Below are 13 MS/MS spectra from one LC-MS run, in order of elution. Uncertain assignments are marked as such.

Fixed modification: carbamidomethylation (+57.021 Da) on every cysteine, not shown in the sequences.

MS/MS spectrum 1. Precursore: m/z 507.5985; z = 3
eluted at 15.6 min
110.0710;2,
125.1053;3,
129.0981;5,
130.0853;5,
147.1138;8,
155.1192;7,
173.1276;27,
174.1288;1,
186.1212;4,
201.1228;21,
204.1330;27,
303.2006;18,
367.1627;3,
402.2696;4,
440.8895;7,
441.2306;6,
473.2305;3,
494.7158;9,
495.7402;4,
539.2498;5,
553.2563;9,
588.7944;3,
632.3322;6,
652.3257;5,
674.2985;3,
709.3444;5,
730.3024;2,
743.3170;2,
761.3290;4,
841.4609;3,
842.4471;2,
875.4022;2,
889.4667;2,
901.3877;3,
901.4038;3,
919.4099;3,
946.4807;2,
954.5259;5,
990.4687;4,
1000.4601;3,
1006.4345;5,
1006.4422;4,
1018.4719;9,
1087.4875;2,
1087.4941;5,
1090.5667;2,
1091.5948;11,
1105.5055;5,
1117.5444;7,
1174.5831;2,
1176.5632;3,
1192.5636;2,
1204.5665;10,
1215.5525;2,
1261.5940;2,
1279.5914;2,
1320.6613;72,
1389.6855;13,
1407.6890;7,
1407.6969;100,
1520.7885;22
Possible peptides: not identified

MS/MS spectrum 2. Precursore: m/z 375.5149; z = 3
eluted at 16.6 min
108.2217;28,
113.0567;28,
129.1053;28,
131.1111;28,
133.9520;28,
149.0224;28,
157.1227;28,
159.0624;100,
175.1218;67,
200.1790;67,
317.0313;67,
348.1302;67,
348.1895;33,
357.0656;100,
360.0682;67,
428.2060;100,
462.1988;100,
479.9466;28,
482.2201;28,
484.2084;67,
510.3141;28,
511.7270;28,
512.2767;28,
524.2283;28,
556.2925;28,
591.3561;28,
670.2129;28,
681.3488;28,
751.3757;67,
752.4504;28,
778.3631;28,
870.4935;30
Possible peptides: no reliable match

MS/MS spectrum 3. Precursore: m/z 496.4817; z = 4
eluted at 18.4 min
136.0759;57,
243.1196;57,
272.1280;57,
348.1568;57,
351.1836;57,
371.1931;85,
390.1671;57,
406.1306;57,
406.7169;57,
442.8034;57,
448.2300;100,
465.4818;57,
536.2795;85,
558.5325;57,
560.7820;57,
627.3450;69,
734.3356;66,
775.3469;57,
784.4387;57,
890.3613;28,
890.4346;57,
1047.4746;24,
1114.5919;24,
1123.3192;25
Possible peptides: unassigned

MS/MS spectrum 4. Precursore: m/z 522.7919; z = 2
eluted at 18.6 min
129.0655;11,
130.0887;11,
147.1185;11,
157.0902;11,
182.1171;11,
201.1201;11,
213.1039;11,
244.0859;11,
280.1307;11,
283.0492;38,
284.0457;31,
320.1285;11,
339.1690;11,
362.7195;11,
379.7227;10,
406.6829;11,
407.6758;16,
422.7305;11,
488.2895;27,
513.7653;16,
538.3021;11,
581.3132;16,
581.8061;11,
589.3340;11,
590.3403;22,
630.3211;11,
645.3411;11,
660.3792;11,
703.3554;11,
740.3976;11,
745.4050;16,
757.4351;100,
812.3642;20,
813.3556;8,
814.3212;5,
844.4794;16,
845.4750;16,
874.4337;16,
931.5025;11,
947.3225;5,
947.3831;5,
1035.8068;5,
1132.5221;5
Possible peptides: no peptide assigned

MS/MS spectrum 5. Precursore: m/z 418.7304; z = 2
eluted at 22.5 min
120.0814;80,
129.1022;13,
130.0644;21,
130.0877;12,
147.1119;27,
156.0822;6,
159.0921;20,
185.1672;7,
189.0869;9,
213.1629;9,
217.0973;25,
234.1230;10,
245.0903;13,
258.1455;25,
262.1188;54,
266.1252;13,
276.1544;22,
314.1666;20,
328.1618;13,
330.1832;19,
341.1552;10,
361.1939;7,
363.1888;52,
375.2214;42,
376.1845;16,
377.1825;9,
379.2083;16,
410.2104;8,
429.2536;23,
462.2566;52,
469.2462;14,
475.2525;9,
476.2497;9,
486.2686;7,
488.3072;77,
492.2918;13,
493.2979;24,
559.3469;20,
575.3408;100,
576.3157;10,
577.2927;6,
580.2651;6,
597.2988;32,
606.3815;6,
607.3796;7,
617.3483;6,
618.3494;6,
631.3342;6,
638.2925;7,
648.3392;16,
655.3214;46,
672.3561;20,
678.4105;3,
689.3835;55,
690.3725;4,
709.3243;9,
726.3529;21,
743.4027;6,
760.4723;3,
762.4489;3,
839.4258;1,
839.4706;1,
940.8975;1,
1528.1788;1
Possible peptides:
#1 FNIVSEK, 98%
Modified residues: none; Bond coverage: 6 of 6; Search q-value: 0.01; Protein's organism: Cicer arietinum
Annotation:
ion	m/z
y1+	147.1119
y2+	276.1544
y3+	363.1888
y4+	462.2566
y5+	575.3408
y6+	689.3835
b2+	262.1188
y1-H2O+	129.1022
y1-NH3+	130.0877
y2-H2O+	258.1455
y6-NH3+	672.3561
b2-NH3+	245.0903
a2+	234.1230
F immonium	120.0814

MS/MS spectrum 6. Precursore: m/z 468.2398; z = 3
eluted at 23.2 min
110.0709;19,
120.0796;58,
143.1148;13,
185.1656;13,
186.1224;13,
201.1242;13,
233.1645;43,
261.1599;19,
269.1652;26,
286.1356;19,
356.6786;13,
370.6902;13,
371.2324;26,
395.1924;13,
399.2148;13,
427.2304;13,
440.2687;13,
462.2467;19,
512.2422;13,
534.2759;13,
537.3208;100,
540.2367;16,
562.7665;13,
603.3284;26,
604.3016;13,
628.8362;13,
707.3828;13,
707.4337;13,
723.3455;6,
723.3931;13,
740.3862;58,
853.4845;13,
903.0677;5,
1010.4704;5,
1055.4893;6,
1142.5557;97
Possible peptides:
#1 FLSDSLHSNLNR, 65%
Annotation:
ion	m/z
y5+	603.3284
y6+	740.3862
y6++	370.6902
y7++	427.2304
y10+	1142.5557
b2+	261.1599
y6-NH3+	723.3455
y8-NH3++	462.2467
y10-H2O++	562.7665
a2+	233.1645
internal-LS	201.1242
H immonium	110.0709
F immonium	120.0796

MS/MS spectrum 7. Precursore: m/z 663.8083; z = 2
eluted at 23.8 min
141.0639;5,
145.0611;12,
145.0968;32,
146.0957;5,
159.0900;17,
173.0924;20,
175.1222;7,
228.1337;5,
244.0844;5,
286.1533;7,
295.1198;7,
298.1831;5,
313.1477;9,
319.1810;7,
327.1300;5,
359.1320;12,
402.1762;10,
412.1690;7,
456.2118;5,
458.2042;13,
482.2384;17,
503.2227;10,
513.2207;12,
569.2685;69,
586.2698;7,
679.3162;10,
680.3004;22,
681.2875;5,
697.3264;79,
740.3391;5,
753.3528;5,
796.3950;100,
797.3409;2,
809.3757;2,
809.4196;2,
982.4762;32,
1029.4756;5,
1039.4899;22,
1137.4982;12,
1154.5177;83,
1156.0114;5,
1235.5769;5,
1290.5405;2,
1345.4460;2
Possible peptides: none found

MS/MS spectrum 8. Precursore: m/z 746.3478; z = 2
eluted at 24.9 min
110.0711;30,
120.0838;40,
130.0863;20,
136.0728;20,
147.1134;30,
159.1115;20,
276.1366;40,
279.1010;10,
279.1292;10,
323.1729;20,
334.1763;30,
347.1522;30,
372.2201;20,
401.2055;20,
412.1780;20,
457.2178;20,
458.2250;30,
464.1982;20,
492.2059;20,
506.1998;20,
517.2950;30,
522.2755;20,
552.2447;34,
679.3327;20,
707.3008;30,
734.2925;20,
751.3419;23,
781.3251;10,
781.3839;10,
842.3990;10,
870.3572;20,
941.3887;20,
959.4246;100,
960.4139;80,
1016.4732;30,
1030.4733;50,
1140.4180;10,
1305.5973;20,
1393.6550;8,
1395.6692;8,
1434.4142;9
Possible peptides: unidentified

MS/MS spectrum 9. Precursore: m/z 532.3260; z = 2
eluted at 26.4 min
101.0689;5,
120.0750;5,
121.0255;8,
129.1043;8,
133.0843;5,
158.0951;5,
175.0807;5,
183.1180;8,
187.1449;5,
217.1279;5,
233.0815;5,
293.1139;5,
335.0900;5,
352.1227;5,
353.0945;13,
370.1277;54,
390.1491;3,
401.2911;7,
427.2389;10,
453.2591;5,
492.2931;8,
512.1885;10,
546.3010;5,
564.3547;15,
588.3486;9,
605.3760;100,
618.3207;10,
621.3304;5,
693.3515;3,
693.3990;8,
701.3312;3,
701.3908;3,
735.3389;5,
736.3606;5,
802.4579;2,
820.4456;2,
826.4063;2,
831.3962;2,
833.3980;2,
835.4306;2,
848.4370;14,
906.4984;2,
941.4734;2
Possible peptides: unassigned

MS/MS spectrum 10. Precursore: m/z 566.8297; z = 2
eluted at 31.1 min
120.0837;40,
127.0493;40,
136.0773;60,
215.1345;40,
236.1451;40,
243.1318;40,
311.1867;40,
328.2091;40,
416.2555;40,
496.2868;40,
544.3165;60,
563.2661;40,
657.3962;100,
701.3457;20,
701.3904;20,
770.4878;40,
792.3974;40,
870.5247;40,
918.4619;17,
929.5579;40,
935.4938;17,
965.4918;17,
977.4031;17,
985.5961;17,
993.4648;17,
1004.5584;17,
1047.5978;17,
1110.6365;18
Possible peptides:
#1 FGGTILQQLR, 80%
Annotation:
ion	m/z
y3+	416.2555
y4+	544.3165
y5+	657.3962
y6+	770.4878
y9+	985.5961
F immonium	120.0837

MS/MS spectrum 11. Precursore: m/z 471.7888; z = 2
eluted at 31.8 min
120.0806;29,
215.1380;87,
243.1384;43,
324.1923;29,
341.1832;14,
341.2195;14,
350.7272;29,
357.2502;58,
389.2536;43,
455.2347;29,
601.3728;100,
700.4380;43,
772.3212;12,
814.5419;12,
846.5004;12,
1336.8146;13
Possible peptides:
#1 ELVMLPLK, 70%
Annotation:
ion	m/z
y3+	357.2502
y5+	601.3728
y6+	700.4380
y6++	350.7272
b2+	243.1384
b3-H2O+	324.1923
b4-H2O+	455.2347
a2+	215.1380

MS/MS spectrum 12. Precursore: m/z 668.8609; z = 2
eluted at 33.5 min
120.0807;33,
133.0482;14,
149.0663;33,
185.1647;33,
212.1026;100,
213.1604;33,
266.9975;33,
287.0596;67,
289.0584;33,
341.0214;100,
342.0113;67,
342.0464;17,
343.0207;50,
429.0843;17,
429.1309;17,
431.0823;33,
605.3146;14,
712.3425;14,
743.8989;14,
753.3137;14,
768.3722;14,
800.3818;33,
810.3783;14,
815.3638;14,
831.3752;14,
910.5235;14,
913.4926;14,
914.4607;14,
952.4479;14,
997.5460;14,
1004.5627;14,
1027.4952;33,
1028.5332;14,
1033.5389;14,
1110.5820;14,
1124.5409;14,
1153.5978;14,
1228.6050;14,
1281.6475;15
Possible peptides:
#1 VIPNLTFEEFK, 40%
Annotation:
ion	m/z
y6+	800.3818
y8+	1027.4952
y9+	1124.5409
b2+	213.1604
a2+	185.1647
F immonium	120.0807

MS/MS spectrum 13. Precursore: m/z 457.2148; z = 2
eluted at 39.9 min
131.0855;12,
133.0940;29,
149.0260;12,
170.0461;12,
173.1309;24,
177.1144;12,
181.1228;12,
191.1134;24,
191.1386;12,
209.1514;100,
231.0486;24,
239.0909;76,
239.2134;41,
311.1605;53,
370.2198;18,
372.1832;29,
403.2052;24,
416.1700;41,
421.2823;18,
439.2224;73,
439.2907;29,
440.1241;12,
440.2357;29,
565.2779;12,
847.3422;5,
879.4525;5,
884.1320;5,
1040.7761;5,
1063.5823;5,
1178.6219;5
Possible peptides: none found

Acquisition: Sample: Cicer arietinum. Phosphoproteome study of chickpea seeds across three sequential developmental phases (nutrient synthesis, accumulation and utilization), spanning the photoheterotrophic developing seed to mature and germinating seeds. TiO2-enriched phosphopeptides from each phase were analysed in triplicate. Enzymatic digestion was performed using trypsin. Instrument for these spectra: TripleTOF 6600.